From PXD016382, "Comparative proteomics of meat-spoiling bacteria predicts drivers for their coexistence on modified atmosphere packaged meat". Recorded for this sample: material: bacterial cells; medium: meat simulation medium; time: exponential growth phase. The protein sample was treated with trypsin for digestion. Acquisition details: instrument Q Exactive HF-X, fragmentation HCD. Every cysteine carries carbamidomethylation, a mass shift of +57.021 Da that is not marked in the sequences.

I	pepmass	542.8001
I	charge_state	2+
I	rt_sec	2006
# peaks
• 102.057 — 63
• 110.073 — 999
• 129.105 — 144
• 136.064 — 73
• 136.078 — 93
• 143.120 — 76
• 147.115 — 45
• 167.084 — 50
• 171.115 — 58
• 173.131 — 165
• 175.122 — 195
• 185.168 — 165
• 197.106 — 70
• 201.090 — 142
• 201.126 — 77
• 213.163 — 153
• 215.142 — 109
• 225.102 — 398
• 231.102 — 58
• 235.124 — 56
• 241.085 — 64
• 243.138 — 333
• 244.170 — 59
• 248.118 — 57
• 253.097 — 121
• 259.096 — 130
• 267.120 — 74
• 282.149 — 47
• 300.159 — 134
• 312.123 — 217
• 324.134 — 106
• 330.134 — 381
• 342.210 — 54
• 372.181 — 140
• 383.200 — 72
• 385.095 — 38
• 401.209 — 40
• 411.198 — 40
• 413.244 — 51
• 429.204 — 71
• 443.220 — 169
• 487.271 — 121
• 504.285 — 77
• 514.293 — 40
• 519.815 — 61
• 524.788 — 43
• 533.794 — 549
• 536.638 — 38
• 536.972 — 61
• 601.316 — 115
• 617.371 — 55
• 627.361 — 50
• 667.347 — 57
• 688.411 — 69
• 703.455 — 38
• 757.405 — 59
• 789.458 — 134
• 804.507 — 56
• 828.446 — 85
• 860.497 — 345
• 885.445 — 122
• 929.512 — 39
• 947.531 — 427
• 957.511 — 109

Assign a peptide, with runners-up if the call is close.
HSATASLLER
Estimated probability: 0.98
Other candidates: -

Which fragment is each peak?
E immonium = 102.057, H immonium = 110.073, y1+ = 175.122, a2+ = 197.106, b2+ = 225.102, parent-H2O++ = 533.794, y5+ = 617.371, y6+ = 688.411, y7+ = 789.458, y8+ = 860.497, y9-H2O+ = 929.512, y9+ = 947.531

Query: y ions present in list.
y1, y5, y6, y7, y8 and y9.

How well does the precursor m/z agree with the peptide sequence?
theoretical_mz=542.7909; error=+16.9 ppm.